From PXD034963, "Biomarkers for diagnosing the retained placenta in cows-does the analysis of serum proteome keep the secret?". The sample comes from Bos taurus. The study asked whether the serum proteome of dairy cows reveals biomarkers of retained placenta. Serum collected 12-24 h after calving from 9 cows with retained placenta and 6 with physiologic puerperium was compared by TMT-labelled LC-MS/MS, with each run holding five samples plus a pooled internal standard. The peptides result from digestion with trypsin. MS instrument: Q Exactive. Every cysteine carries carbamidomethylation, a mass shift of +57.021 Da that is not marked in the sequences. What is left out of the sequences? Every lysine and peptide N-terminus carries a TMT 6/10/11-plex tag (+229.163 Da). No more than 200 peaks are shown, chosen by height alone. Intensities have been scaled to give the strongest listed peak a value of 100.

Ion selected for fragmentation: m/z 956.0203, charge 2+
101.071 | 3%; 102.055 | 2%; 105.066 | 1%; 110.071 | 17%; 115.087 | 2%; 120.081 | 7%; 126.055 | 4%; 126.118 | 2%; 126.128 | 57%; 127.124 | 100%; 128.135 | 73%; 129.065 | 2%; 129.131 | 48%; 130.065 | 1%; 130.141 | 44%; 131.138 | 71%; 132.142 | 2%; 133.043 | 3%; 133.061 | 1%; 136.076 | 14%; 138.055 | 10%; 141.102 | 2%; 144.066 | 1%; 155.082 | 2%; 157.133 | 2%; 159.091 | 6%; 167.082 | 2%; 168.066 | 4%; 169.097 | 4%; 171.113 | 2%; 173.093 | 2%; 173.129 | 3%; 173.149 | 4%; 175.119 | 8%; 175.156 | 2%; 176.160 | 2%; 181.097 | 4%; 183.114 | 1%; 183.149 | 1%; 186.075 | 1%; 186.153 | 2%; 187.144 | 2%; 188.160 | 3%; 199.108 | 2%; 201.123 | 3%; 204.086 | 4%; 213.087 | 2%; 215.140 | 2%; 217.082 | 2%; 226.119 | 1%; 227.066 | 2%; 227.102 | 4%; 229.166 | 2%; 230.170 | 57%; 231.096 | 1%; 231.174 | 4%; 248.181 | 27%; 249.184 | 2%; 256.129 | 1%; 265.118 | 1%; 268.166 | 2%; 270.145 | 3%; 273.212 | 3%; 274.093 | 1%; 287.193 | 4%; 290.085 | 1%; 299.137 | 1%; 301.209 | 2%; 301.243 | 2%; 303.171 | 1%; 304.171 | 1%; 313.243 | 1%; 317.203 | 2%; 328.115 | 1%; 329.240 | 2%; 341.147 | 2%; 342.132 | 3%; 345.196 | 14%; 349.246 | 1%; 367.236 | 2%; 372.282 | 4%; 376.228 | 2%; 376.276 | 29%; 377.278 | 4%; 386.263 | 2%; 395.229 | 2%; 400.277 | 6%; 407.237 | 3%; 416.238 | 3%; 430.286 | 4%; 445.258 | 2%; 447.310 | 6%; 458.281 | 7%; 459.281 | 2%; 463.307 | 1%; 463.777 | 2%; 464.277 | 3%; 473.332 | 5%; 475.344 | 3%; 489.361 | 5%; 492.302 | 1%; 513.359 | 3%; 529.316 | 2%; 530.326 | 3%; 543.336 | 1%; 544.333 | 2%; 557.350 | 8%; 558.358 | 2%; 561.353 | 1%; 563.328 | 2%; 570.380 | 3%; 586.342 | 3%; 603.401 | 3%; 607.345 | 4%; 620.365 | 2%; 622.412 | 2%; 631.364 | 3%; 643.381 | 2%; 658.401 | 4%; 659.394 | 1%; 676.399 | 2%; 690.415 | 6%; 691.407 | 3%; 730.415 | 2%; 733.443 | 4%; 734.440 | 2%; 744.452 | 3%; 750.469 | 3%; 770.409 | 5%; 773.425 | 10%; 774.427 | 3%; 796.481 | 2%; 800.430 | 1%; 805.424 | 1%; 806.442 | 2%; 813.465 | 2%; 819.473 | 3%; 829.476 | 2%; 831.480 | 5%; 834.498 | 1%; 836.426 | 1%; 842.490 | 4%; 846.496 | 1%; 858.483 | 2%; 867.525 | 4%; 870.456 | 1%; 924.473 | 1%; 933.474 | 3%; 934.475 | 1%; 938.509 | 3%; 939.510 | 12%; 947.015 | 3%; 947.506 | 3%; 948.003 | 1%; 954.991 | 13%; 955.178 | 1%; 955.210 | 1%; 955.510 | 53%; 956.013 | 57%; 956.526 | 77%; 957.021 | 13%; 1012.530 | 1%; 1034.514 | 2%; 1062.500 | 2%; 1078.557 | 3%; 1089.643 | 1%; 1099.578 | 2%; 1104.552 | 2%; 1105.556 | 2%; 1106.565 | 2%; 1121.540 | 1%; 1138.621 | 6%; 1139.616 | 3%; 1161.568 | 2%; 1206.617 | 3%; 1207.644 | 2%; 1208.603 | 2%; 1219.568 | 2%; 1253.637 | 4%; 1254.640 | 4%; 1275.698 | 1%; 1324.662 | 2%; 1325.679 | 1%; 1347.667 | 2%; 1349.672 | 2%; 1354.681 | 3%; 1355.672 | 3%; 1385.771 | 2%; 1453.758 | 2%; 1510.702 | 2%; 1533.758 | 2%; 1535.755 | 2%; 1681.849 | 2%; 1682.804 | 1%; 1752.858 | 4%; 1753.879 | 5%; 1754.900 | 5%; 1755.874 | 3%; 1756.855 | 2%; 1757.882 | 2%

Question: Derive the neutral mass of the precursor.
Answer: First m/z − 1.00728, then × 2: 1910.026 Da.

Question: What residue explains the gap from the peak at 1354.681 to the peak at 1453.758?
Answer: A gap of 99.077 fits valine (V), residue mass 99.068.

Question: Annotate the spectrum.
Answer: 127.124 reporter; 128.135 reporter; 131.138 reporter; 956.013 p²⁺; 126.128 reporter; 230.170 tag ion; 129.131 reporter; 130.141 reporter; 376.276 y1; 345.196 b1; 773.425 b5; 557.350 b3; 458.281 b2; 120.081 imm(F); 1138.621 y7; 489.361 y2; 231.174 tag ion isotope; 1253.637 y8; 377.278 y1 isotope; 658.401 b4; 430.286 a2; 733.443 y4-NH3; 1254.640 y8 isotope; 1354.681 y9; 1139.616 y7 isotope; 750.469 y4; 774.427 b5 isotope; 603.401 y3; 133.043 imm(C(cam)); 947.015 p-H2O²⁺; 1355.672 y9 isotope; 1062.500 b7; 102.055 imm(E); 132.142 reporter isotope; 317.203 a1; 558.358 b3 isotope; 126.118 reporter; 1535.755 b11; 1161.568 b8; 1453.758 y10; 734.440 y4-NH3 isotope; 459.281 b2 isotope

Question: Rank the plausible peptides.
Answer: DIVTN(deam)CEVFNLK
Probability correct: 0.99